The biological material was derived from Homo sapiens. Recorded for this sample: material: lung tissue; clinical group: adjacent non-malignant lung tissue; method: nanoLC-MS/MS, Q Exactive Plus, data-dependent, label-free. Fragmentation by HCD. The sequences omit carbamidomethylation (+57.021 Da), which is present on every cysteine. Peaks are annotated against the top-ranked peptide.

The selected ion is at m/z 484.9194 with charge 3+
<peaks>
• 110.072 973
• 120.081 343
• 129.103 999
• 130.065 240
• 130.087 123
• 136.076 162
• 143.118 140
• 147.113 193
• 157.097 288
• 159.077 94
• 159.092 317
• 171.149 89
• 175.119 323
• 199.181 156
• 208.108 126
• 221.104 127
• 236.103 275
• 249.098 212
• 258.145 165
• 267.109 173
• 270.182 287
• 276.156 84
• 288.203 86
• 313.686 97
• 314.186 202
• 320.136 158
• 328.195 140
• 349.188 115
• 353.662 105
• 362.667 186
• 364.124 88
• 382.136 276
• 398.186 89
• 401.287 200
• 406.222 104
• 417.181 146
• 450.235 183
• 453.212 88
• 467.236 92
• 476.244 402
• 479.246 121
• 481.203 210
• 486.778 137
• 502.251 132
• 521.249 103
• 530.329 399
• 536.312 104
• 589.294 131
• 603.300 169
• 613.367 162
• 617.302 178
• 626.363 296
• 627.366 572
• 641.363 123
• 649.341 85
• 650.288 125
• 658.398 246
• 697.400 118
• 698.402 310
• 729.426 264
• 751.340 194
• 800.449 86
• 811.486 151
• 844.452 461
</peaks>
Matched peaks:
110.072,Imm-H
175.119,y1
249.098,b2-18
267.109,b2
288.203,y2
353.662,b6-18^2
362.667,b6^2
364.124,b3-18
382.136,b3
398.186,b7^2
401.287,y3
453.212,b8-18^2
479.246,precursor-17^3
481.203,b4
486.778,y8^2
530.329,y4
536.312,y9^2
641.363,y5-17
649.341,y11-18^2
729.426,y6
844.452,y7
What it could be:
1. HEDVKDAQELLR [confident]
Calculated monoisotopic mass: 1451.7369 Da; Precursor mass error: -0.3 ppm; Cleavages seen: 10 of 11; Source protein: Periplakin (PPL, O60437); Residues: 326-337; Organism: Homo sapiens; Stretches of unproven order: H1-E2